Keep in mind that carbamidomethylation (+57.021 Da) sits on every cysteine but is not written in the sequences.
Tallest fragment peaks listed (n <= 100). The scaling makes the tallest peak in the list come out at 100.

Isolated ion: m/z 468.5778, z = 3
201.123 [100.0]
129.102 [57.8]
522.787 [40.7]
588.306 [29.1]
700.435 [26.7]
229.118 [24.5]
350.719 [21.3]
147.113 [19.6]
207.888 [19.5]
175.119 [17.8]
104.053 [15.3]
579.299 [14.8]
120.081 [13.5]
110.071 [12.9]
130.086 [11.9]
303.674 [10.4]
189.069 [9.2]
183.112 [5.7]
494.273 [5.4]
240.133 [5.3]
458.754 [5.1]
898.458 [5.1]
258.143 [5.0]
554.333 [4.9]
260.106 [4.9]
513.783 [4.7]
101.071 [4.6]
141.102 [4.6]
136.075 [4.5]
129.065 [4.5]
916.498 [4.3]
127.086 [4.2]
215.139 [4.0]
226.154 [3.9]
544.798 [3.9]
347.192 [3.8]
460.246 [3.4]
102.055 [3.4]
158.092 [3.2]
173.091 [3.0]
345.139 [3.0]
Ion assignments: 101.071 internal GA-CO | 102.055 Imm-E | 104.053 Imm-M | 129.065 internal GA | 129.102 y1-H2O | 130.086 y1-NH3 | 147.113 y1 | 173.091 internal AT | 189.069 internal MG | 201.123 a2 | 226.154 internal PK | 229.118 b2 | 258.143 y2-H2O | 260.106 internal MGA | 345.139 internal GATD | 347.192 y3 | 350.719 y6²⁺ | 458.754 y8²⁺ | 494.273 y9²⁺ | 513.783 y10-H2O²⁺ | 522.787 y10²⁺ | 579.299 y11-H2O²⁺ | 588.306 y11²⁺ | 700.435 y6 | 916.498 y8
Interpretation: DLMGATDPKKAEK
P(correct): 99%
Mods: none
Chemical formula: C59H102N16O21S
Bond coverage: 7 of 12

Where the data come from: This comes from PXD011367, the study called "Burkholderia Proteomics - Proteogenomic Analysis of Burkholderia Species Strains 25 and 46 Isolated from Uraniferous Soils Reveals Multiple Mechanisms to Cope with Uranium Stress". The biological material was derived from Burkholderia sp. H5.7(2011). Conditions of this sample: strain: SRS-46; genome: SAMN08567954; material: cells; treatment: uranyl nitrate; dose: 1000 µM uranium; time: 1 day; medium: 4 M medium with 0.04% yeast extract. Cleaved with trypsin. Tandem mass spectra were obtained on Q Exactive.